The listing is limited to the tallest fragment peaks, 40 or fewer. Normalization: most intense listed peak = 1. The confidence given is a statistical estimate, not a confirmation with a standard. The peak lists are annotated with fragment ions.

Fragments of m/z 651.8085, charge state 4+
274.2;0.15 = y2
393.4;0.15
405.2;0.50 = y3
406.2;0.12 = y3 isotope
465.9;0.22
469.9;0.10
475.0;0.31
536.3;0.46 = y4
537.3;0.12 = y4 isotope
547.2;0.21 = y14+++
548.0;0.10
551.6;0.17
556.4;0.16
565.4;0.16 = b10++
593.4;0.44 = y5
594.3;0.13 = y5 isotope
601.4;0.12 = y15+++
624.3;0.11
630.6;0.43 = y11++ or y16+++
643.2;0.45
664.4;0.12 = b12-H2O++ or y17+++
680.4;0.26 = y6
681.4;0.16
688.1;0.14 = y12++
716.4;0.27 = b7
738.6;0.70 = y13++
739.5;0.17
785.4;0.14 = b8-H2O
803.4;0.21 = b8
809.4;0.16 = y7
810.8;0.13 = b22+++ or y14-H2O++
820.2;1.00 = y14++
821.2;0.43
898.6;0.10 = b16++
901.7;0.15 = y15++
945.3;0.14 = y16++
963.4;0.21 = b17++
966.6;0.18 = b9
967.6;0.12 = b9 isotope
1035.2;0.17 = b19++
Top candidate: SKINDGTSYYTDIHLSESGMMVR [99%]
Mods: none
Elemental formula: C110H174N30O39S2
Precursor mass error: +2.0 ppm
Intensity explained: 74%
Cleavages seen: 11 of 22
Measured neutral mass: 2603.205 Da
Order not fixed by the main ion series: S1-T7, D12-S16, V22-R23

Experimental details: The sample was obtained from Cutibacterium granulosum DSM 20700. The digestion used trypsin. The fragmentation method was CID, and the measurements were made on Orbitrap Fusion Lumos. MS2 resolution: low (0.5 m/z tolerance).